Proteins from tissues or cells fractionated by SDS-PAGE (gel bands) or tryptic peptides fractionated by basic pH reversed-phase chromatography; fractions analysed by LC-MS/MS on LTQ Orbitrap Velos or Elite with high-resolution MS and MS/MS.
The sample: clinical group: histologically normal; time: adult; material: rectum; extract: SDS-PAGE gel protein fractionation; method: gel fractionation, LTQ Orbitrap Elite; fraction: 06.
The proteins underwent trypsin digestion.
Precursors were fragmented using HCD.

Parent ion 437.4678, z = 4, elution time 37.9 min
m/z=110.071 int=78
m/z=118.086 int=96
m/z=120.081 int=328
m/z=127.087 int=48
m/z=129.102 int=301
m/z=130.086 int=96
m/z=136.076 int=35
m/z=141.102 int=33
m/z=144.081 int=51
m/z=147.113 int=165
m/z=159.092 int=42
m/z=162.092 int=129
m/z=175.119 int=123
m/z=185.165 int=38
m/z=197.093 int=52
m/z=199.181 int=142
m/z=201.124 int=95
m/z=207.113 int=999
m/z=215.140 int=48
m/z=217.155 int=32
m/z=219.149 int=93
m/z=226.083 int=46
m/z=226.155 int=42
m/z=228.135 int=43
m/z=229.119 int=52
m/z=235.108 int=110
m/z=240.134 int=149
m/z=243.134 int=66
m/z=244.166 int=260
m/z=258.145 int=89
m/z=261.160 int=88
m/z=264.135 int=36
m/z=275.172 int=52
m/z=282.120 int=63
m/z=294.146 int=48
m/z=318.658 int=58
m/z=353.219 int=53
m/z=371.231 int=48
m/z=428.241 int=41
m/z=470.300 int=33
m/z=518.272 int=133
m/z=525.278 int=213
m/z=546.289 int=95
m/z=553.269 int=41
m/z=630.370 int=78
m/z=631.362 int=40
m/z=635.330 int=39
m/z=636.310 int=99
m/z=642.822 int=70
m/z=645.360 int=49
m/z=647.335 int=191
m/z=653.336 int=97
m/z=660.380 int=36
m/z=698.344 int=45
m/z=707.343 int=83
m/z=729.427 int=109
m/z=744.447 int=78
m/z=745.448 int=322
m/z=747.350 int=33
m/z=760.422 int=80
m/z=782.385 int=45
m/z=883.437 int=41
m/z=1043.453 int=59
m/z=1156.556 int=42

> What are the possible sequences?
SFVEKLC[Carbamidomethyl]TEQGSHPK - very strong, 99%

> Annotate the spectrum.
110.071 is H immonium, 120.081 is F immonium, 129.102 is y1-H2O, 130.086 is y1-NH3, 147.113 is y1, 201.124 is internal VE-CO, 207.113 is a2, 226.155 is y2-H2O, 229.119 is internal VE, 235.108 is b2, 240.134 is internal EK-H2O, 244.166 is y2, 258.145 is internal EK, 282.120 is internal GSH, 318.658 is y6-NH3²⁺, 353.219 is internal EKL-H2O, 371.231 is internal EKL, 470.300 is internal VEKL, 525.278 is y5, 635.330 is y6-H2O, 636.310 is y6-NH3, 642.822 is y11²⁺, 653.336 is y6, 698.344 is y12-H2O²⁺, 707.343 is y12²⁺, 782.385 is y7, 1043.453 is y9

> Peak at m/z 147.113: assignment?
The ion observed at m/z 147.113 is y1. It represents the last residue (K), charge 1+.

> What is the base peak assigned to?
Ion: a2. m/z: 207.113. Corresponds to the first 2 residues (SF), charge 1+, minus CO.

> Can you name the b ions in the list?
b2.